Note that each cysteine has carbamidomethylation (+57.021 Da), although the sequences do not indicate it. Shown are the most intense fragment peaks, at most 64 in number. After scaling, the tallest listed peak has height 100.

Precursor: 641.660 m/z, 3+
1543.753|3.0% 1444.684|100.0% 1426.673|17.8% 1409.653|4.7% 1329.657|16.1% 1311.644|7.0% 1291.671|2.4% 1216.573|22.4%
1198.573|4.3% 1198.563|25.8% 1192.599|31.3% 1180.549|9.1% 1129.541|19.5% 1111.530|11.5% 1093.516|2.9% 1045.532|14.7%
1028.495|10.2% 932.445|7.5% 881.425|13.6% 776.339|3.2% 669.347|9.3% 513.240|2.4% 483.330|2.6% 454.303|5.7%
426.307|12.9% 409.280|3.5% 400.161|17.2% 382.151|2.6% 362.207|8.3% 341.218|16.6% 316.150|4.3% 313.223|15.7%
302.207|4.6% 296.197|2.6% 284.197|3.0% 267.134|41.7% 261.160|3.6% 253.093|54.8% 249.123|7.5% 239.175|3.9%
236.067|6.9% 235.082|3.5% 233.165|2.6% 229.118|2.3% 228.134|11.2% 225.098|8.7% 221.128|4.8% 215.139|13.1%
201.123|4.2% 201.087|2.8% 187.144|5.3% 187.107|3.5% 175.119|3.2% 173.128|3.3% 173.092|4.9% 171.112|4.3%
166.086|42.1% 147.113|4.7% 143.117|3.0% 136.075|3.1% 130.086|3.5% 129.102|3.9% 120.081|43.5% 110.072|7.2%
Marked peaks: 166.086 y1+ +F, 267.134 y2+ +T, 253.093 b2+ +DH, 400.161 b3+ +F, 513.240 b4+ +L, 669.347 b5+ +R, 881.425 b7+ +PD, 1028.495 b8+ +F, 1129.541 b9+ +T, 1216.573 b10+ +S, 1329.657 b11+ +L, 1444.684 b12+ +D, 1543.753 b13+ +V, 249.123 y2-H2O+, 362.207 y3-H2O+, 235.082 b2-H2O+, 382.151 b3-H2O+, 1111.530 b9-H2O+, 1198.563 b10-H2O+, 1311.644 b11-H2O+, 1426.673 b12-H2O+, 225.098 a2+, 173.128 int SL-CO, 187.144 int LT-CO, 201.123 int SL, 215.139 int LT, 229.118 int LD, 233.165 int FL-CO, 261.160 int FL, 316.150 int SLD, 110.072 Imm-H, 120.081 Imm-F
Proposed peptides:
1) DHFLRPDFTSLDVLTF (0.99)
Modified residues: none
Elemental formula: C90H131N21O26
Calculated mass: 1921.9574 Da
Precursor neutral mass: 1921.958 Da
Cleavage: one end was not made by the enzyme

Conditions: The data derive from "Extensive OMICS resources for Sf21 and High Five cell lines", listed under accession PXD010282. Species in the dataset: Spodoptera frugiperda and Trichoplusia ni. Sample conditions: strain: Sf21; material: cells; extract: tryptic peptides, high pH reversed-phase prefractionated; method: MaxQuant Andromeda peak list, HCD FTMS. Protease: trypsin. Peaks come from MaxQuant's processed lists, in which most multiply charged fragments are given as 1+.